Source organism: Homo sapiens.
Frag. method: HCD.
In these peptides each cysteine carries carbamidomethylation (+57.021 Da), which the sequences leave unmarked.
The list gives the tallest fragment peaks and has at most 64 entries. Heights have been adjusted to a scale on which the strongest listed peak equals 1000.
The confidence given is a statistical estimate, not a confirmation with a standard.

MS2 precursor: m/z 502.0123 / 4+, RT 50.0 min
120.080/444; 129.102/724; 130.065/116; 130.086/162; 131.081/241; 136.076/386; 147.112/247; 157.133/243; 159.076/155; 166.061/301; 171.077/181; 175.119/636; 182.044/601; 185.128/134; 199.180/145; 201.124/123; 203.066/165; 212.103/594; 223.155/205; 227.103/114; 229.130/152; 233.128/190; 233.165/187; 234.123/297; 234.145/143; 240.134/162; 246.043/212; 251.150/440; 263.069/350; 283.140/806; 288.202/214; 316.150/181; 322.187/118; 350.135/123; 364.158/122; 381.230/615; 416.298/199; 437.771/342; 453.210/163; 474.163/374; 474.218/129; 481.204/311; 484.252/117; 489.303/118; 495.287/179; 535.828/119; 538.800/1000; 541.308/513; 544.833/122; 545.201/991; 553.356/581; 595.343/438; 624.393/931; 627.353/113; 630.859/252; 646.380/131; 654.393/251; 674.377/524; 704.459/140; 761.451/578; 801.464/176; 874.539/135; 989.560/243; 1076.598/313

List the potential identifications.
DM[+15.9949]PNALSALSDLHAHKLR
Match confidence: 99%
Alternatives: n/a

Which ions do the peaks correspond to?
- 538.800: y9²⁺
- 545.201: b5
- 624.393: y5
- 283.140: internal PNA
- 175.119: y1
- 381.230: y6²⁺
- 212.103: internal PN
- 553.356: y4
- 761.451: y6
- 674.377: y12²⁺
- 251.150: internal LH
- 595.343: y10²⁺
- 474.163: b4
- 263.069: b2
- 437.771: y7²⁺
- 1076.598: y9
- 481.204: b5-CH4SO
- 630.859: y11²⁺
- 157.133: internal AL-CO
- 989.560: y8
- 131.081: internal SA-CO
- 288.202: y2
- 223.155: internal LH-CO
- 416.298: y3
- 316.150: internal LSD
- 495.287: y8²⁺
- 203.066: internal SD
- 453.210: internal SDLH
- 159.076: internal SA
- 874.539: y7
- 185.128: internal AL
- 201.124: internal LS
- 322.187: internal LHA

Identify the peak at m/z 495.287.
m/z 495.287: y8²⁺, the last 8 residues (DLHAHKLR), charge 2+.

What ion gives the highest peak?
It is y9²⁺ at m/z 538.800: the last 9 residues (SDLHAHKLR), charge 2+.

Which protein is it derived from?
Hemoglobin subunit alpha (HBA1, P69905), residues 76 to 93.